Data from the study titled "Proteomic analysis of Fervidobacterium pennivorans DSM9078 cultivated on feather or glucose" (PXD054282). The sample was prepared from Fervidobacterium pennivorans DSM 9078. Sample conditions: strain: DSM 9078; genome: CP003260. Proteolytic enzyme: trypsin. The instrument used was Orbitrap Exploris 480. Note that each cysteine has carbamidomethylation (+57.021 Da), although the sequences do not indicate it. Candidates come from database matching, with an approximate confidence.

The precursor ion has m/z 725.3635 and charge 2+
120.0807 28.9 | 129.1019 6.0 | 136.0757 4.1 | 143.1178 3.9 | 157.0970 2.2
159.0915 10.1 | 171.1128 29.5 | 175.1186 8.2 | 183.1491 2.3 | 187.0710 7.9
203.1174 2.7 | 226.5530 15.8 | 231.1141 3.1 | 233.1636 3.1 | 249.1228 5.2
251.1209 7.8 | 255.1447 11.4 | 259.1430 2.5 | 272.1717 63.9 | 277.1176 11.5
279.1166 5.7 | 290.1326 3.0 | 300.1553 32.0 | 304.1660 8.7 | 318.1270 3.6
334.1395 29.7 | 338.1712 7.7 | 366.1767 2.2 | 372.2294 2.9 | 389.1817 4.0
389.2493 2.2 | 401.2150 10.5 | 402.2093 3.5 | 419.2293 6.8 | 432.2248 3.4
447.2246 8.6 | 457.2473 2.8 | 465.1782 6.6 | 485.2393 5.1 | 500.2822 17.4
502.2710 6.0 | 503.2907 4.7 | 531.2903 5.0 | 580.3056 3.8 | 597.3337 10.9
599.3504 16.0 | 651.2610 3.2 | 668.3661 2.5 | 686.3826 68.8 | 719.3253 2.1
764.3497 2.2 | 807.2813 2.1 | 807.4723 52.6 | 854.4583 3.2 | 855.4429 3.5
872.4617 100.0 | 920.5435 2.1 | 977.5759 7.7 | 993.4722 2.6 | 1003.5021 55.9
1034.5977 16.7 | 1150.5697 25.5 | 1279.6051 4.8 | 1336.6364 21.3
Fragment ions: 872.4617 = y7, 686.3826 = y6, 272.1717 = y2, 1003.5021 = y8, 300.1553 = b3, 334.1395 = internal GEF, 171.1128 = b2, 120.0807 = imm. F, 1150.5697 = y9, 1336.6364 = y11, 500.2822 = y4, 599.3504 = y5, 277.1176 = internal EF, 255.1447 = y2-NH3, 401.2150 = y3, 159.0915 = imm. W, 447.2246 = b4, 175.1186 = y1, 187.0710 = internal GE, 251.1209 = internal FM-CO, 419.2293 = a4, 465.1782 = internal GEFM, 279.1166 = internal FM, 249.1228 = internal EF-CO, 1279.6051 = y10, 143.1178 = a2, 318.1270 = internal MW, 855.4429 = y7-NH3, 854.4583 = y7-H2O, 290.1326 = internal MW-CO, 668.3661 = y6-H2O, 764.3497 = b6
Ranking:
* IGEFMWSVVEPR [firm]
Chemical formula: C67H100N16O18S | Mass error: +0.2 ppm | Explained intensity: 75% | Bond coverage: 11 of 11 | Precursor neutral mass: 1448.712 Da | Order not fixed by the main ion series: none
Probable co-eluting peptide: VGFIGGIPIPPVER [z=2] - 157.0970 = b2, 304.1660 = b3, 531.2903 = b6, 597.3337 = y5, 807.4723 = y7, 977.5759 = y9, 1034.5977 = y10